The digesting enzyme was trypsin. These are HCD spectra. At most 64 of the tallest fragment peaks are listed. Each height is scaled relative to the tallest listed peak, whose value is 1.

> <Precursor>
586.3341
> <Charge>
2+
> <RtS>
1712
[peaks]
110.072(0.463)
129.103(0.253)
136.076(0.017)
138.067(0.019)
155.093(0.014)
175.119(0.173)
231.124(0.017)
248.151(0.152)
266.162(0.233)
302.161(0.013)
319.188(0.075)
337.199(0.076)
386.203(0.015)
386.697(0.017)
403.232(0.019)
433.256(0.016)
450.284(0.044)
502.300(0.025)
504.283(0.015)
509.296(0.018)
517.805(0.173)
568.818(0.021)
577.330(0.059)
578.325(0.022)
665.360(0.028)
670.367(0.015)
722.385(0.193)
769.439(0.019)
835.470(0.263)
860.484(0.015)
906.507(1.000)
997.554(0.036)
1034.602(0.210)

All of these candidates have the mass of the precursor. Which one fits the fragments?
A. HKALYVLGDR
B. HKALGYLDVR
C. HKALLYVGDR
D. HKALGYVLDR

Choice D (HKALGYVLDR).

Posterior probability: 99%
Fragment assignments: y1 175.119 | y3 403.232 | y4 502.300 | y5 665.360 | y6 722.385 | y7 835.470 | y8 906.507 | y9 1034.602 | y9²⁺ 517.805 | b2 266.162 | b3 337.199 | b4 450.284 | b6 670.367 | b7 769.439 | b9 997.554 | y3-NH3 386.203 | y9-NH3²⁺ 509.296 | b2-H2O 248.151 | b3-H2O 319.188 | b4-NH3 433.256 | parent-H2O²⁺ 577.330 | imm H 110.072 | imm Y 136.076